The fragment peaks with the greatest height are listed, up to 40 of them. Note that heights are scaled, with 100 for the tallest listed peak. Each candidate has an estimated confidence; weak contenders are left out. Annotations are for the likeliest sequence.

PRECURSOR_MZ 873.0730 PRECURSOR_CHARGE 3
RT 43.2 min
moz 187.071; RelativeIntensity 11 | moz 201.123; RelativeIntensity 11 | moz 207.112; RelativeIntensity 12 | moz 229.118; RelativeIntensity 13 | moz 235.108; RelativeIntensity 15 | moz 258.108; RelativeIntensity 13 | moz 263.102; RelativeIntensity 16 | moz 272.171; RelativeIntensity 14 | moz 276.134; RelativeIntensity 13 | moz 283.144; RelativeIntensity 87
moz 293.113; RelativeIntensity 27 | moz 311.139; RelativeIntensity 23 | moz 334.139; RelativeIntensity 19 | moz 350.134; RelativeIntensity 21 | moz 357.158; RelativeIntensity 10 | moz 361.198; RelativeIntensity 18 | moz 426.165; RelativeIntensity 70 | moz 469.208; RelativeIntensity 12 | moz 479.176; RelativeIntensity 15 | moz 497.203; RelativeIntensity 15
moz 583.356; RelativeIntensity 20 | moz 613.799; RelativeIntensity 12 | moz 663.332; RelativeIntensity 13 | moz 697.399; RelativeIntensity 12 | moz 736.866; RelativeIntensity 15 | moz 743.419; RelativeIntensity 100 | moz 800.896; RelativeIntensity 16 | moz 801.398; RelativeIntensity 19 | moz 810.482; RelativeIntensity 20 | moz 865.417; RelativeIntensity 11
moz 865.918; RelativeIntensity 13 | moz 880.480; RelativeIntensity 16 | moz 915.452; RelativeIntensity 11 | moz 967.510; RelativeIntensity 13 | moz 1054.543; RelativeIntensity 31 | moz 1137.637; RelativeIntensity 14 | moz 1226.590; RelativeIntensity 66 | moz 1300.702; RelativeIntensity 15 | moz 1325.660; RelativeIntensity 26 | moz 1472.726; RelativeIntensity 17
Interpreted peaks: 361.198 -> y2, 743.419 -> y6, 880.480 -> y7, 967.510 -> y8, 1054.543 -> y9, 1226.590 -> y11, 613.799 -> y11++, 1325.660 -> y12, 663.332 -> y12++, 1472.726 -> y13, 736.866 -> y13++, 800.896 -> y15++, 865.417 -> y16++, 311.139 -> b2, 426.165 -> b3, 497.203 -> b4, 283.144 -> a2, 469.208 -> a4, 187.071 -> int(DA), 201.123 -> int(EV-CO), 207.112 -> int(AY-CO), 229.118 -> int(EV), 235.108 -> int(AY), 258.108 -> int(EGA), 263.102 -> int(FD), 276.134 -> int(GAF), 293.113 -> int(YE), 334.139 -> int(FDA), 350.134 -> int(DAY), 479.176 -> int(DAYE), 801.398 -> y15++ M+1, 865.918 -> y16++ M+1
Sequence: YFDAYEVEGAFVGDSSHPATIWR
Probability: 99%
Modifications: none | Theoretical neutral mass: 2616.1921 Da
Apparently also in the isolation window: FIWYNNVINPTLPR (2+), giving 272.171 -> y2, 583.356 -> y5, 697.399 -> y6, 810.482 -> y7, 1137.637 -> y10, 1300.702 -> y11

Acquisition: The peptides come from proteins digested with trypsin. Acquired on Q Exactive with HCD.